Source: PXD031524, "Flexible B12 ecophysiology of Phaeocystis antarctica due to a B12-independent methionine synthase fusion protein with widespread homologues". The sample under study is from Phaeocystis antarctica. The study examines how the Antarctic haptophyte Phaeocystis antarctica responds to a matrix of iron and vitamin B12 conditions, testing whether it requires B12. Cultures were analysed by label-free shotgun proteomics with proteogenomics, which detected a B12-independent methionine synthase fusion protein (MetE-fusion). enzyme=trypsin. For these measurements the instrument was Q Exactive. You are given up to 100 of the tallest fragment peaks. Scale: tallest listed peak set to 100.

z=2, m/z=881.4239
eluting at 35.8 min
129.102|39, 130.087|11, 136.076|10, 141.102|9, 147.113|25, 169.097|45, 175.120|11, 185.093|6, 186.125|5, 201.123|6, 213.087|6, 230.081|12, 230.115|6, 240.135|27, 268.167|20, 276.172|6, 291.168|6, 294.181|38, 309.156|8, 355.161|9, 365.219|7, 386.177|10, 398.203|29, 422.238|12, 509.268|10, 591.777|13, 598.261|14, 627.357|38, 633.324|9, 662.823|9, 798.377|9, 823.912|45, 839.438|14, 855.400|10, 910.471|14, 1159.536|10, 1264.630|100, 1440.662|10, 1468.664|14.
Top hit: DGGRPDVTGPETASGAFK (99%)
Modifications: none | Precursor error: +0.2 ppm | Share of listed intensity explained: 40% | From protein: Uncharacterized protein (PANT1444_LOCUS19602, A0A6T7TWZ9) | Observed mass: 1760.833 Da | Residues the ladder does not order: P5-D6, V7-T8, P10-T12
Peak identities: y1-H2O at 129.102; y1-NH3 at 130.087; y1 at 147.113; b3 at 230.081; y2-H2O at 276.172; y2 at 294.181; y3 at 365.219; b4 at 386.177; y4 at 422.238; y5 at 509.268; b12²⁺ at 591.777; b6 at 598.261; b8 at 798.377; y17²⁺ at 823.912; b9 at 855.400; b16 at 1468.664